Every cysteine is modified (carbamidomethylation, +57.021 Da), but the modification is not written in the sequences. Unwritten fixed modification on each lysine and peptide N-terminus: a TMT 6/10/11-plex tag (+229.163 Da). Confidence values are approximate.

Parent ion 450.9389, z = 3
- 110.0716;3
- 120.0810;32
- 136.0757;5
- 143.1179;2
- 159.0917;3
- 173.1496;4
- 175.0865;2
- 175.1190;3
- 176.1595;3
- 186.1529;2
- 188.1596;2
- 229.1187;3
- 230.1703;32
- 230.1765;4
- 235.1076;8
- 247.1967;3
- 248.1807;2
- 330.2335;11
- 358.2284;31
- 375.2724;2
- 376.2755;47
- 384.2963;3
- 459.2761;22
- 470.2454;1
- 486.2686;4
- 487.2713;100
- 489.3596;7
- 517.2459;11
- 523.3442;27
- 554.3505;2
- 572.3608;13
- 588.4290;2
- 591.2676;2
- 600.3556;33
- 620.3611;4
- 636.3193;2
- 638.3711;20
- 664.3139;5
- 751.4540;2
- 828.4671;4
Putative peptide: QELLDFK (confidence 0.65); else QELIDFK (confidence 0.35)
The I/L forms fit the peaks equally well.
Fragment annotation, taking the likeliest candidate: 120.0810 (immonium F), 229.1187 (int(LD)), 230.1703 (cleaved tag), 330.2335 (a1), 358.2284 (b1), 376.2755 (y1), 459.2761 (a2), 470.2454 (b2-NH3), 487.2713 (b2), 523.3442 (y2), 572.3608 (a3), 600.3556 (b3), 620.3611 (y3-H2O), 638.3711 (y3), 751.4540 (y4), 828.4671 (b5)

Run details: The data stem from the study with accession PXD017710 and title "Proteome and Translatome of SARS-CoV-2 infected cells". The sample is from Homo sapiens. Conditions of this sample: run type: fraction series; material: cells; fraction: 4. Enzyme used for proteolysis: trypsin. The fragmentation method was HCD, and the measurements were made on Q Exactive HF.